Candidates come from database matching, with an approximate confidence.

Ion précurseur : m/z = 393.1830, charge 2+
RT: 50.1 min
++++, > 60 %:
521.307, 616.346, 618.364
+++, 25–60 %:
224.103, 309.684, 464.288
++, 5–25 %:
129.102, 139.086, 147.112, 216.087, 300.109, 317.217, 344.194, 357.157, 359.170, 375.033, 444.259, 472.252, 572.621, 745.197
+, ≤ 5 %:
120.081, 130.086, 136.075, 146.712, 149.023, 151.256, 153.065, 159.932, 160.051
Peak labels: 120.08 (imm(F)), 129.10 (y1-H2O+), 130.09 (y1-NH3+), 147.11 (y1+), 224.10 (b3-H3PO4+), 309.68 (y6++), 317.22 (y3+), 344.19 (parent-H3PO4++), 359.17 (internal-PGFG), 464.29 (y4+), 472.25 (internal-PGFGI), 521.31 (y5+), 618.36 (y6+)
Best match: S(+79.97)PGFGIK, 98%
Calculated mass: 784.3521 Da
Cleavages seen: 5 of 6
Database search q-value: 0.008
Protein's organism: Mus musculus
Residues whose order the peaks leave open: G5-I6

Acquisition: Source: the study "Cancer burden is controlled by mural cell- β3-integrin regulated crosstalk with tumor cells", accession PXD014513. Organism(s): Mus musculus. The study asks how beta3-integrin on mural cells (pericytes) controls paracrine crosstalk with tumor cells. Phosphoproteomes were compared between wild-type and beta3-integrin-null pericytes, and between B16F0 melanoma cells treated for 24 hours with conditioned medium from wild-type or beta3-integrin-null pericytes. Recorded for this sample: extract: TiO2 phosphopeptide enrichment. The digest was prepared with trypsin. Acquisition instrument: Q Exactive Plus.